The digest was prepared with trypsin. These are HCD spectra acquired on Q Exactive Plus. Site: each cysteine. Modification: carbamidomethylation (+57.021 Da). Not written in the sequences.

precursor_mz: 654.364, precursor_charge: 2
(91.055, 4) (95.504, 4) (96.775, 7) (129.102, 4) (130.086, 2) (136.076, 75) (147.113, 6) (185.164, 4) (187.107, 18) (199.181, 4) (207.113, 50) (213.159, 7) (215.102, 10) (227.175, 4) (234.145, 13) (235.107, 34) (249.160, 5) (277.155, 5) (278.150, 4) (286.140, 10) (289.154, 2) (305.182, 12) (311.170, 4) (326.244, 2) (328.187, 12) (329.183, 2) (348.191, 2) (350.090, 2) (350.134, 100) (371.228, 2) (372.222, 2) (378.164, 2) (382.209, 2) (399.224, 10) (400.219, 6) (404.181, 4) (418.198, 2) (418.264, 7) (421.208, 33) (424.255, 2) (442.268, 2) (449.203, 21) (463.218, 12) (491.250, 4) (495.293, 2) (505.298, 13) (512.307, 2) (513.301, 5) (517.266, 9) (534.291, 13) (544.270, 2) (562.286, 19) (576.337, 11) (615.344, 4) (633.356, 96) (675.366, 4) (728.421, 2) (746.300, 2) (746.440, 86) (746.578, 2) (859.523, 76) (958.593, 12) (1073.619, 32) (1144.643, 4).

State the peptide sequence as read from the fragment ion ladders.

The 2+ precursor ion, m/z 654.364, has neutral mass 1306.713 Da.

Starting from water plus a proton (19.018), the y series reads from the C-terminus:
y1 147.113: +128.095 = K
y2 234.145: +87.032 = S
y3 305.182: +71.037 = A
y4 418.264: +113.082 = L/I
y5 505.298: +87.034 = S
y6 576.337: +71.039 = A
y7 633.356: +57.019 = G
y8 746.440: +113.084 = L/I
y9 859.523: +113.083 = L/I
y10 958.593: +99.070 = V
y11 1073.619: +115.026 = D
What remains between the final y ion and the whole peptide (MH+)? 234.10 = maybe A + Y, or F + S, or H + P; order not shown

b series (read from the N-terminus; start 1.007, a proton):
b2 235.107: +234.100 = maybe A + Y, or F + S, or H + P; order not shown
b3 350.134: +115.027 = D
b4 449.203: +99.069 = V
b5 562.286: +113.083 = L/I
b6 675.366: +113.080 = L/I

Partial sequence: <gap 234.100>DVLLGASLASK. L is written for L/I.

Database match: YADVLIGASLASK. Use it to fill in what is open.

234.100: YA, 234.100 by calculation
Total: 1306.713 Da calculated, 1306.713 Da from the precursor.

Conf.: 99%
Peak labels:
129.10 y1-H2O
130.09 y1-NH3
136.08 imm Y
147.11 y1
185.16 int(VL-CO)
187.11 int(DV-CO)
199.18 int(LI-CO)
207.11 a2
213.16 int(VL)
215.10 int(DV)
227.18 int(LI)
234.15 y2
235.11 b2
286.14 int(ADV)
305.18 y3
326.24 int(VLI)
328.19 int(DVL)
329.18 int(IGAS)
350.13 b3
399.22 int(ADVL)
418.26 y4
421.21 a4
449.20 b4
505.30 y5
534.29 a5
544.27 b5-H2O
562.29 b5
576.34 y6
615.34 y7-H2O
633.36 y7
675.37 b6
746.44 y8
859.52 y9
958.59 y10
1073.62 y11